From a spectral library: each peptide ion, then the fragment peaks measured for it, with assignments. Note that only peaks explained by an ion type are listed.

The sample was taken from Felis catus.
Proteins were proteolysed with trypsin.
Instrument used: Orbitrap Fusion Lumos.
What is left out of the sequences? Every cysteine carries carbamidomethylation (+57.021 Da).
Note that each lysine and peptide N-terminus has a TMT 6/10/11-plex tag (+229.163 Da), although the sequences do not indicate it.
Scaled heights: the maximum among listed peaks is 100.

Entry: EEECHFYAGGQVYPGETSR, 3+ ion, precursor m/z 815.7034
[110.0712, 78] "imm H"
[120.0809, 11] "imm F"
[457.6988, 85] "b5^2"
[488.2558, 16] "b2"
[531.2324, 45] "b6^2"
[612.7629, 34] "b7^2"
[617.3004, 19] "b3"
[629.2892, 15] "y6-NH3"
[646.3184, 41] "y6"
[749.3307, 21] "a4"
[769.3333, 21] "b11^2"
[777.3300, 100] "b4"
[809.3781, 26] "y7"
[914.3911, 24] "b5"
[1150.5464, 38] "y11"
[1221.5878, 42] "y12"
[1384.6538, 30] "y13"
Probability correct: 0.99

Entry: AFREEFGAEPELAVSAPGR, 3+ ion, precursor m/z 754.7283
[120.0804, 11] "imm F"
[175.1185, 15] "y1"
[199.1073, 14] "internal EP-CO"
[227.1022, 24] "internal EP"
[230.1696, 23] "intact tag"
[312.1662, 38] "y3-NH3"
[329.1926, 22] "y3"
[340.1866, 12] "internal PEL"
[400.2298, 12] "y4"
[431.7346, 13] "b5^2"
[487.2617, 44] "y5"
[533.7790, 16] "b7^2"
[569.2986, 22] "b8^2"
[586.3303, 40] "y6"
[633.8187, 89] "b9^2"
[657.3670, 56] "y7"
[682.3455, 18] "b10^2"
[746.8660, 86] "b11^2"
[748.7235, 23] "parent-H2O^3"
[770.4505, 44] "y8"
[803.4083, 49] "b12^2"
[838.9265, 47] "b13^2"
[845.4309, 19] "b5-NH3"
[888.4597, 11] "b14^2"
[899.4904, 22] "y9"
[922.9691, 14] "b15-H2O^2"
[996.5447, 100] "y10"
[1049.5249, 10] "b7-NH3"
[1109.5891, 18] "a8"
[1137.5853, 10] "b8"
[1238.6346, 21] "a9"
[1249.6082, 10] "b9-NH3"
[1266.6276, 35] "b9"
Probability correct: 0.99

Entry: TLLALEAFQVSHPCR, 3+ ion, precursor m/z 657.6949
[101.0704, 6] "imm Q"
[102.0545, 10] "imm E"
[110.0708, 13] "imm H"
[120.0803, 34] "imm F"
[175.1183, 10] "y1"
[230.1695, 11] "intact tag"
[243.1330, 6] "internal LE"
[258.0902, 5] "internal PC"
[276.1335, 10] "internal FQ"
[285.1337, 6] "y4^2"
[331.2173, 6] "b1"
[415.1751, 13] "y3-NH3"
[432.2018, 49] "y3"
[433.7007, 6] "y7-NH3^2"
[444.3013, 12] "b2"
[557.3852, 39] "b3"
[569.2604, 19] "y4"
[628.4225, 100] "b4"
[741.5063, 55] "b5"
[755.3608, 48] "y6"
[866.3926, 12] "y7-NH3"
[870.5490, 56] "b6"
[883.4194, 35] "y7"
[941.5856, 56] "b7"
[1030.4872, 23] "y8"
[1088.6527, 11] "b8"
[1101.5244, 16] "y9"
[1216.7130, 8] "b9"
[1230.5673, 7] "y10"
Probability correct: 0.99